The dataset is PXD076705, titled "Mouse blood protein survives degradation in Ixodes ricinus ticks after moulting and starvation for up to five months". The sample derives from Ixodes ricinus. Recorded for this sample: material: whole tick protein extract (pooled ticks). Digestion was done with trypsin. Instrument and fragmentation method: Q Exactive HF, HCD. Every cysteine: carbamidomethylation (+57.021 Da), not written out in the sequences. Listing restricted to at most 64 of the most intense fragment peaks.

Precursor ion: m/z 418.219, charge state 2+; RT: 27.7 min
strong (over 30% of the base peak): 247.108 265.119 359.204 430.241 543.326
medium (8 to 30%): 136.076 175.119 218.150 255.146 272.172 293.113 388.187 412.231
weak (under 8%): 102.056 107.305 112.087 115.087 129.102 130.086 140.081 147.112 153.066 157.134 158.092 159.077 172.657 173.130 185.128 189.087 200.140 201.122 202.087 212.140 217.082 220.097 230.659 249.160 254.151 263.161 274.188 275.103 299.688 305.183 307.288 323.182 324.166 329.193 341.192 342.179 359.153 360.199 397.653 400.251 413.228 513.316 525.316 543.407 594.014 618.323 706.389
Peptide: EYLASPR
Chance of being right: 99%
PTMs: none
Chemical formula: C37H58N10O12
Theoretical neutral mass: 834.4236 Da
Bonds covered: 6 of 6
Fragment matches:
| m/z | ion |
|---|---|
| 102.06 | a1 |
| 112.09 | R-NH3 immonium |
| 136.08 | Y immonium |
| 157.13 | LA-CO internal |
| 158.09 | y1-NH3 |
| 159.08 | AS internal |
| 175.12 | y1 |
| 185.13 | LA internal |
| 255.15 | y2-NH3 |
| 263.16 | y5-H2O^2 |
| 265.12 | a2 |
| 272.17 | y2 |
| 275.10 | b2-H2O |
| 293.11 | b2 |
| 341.19 | y3-H2O |
| 342.18 | y3-NH3 |
| 359.20 | y3 |
| 388.19 | b3-H2O |
| 412.23 | y4-H2O |
| 430.24 | y4 |
| 525.32 | y5-H2O |
| 543.33 | y5 |
| 706.39 | y6 |